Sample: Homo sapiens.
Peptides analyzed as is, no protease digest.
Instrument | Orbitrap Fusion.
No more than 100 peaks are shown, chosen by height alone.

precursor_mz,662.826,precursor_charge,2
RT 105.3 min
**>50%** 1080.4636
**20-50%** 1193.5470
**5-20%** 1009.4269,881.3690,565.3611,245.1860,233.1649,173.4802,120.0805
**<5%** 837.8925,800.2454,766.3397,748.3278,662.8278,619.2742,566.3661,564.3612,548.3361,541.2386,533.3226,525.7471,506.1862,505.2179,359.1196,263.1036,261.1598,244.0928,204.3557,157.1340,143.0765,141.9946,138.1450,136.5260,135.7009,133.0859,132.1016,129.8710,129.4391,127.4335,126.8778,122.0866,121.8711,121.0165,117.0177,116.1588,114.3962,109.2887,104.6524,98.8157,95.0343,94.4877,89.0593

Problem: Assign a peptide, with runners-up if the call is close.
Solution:
  FLGGEDFDQALL (prob. 0.99)

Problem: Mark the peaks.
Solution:
120.08 → immonium F
132.10 → y1
233.16 → a2
244.09 → int(DQ)
245.19 → y2
261.16 → b2
263.10 → int(DF)
359.12 → int(GGED)
506.19 → int(DFDQ)
619.27 → b6
662.83 → parent^2
748.33 → b7-H2O
766.34 → b7
881.37 → b8
1009.43 → b9
1080.46 → b10
1193.55 → b11

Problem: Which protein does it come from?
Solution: Stress-70 protein, mitochondrial (HSPA9, P38646), residues 272 to 283.

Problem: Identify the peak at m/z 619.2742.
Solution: m/z 619.2742 is assigned as b6, that is, the first 6 residues (FLGGED), charge 1+.

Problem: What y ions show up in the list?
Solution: y1 and y2.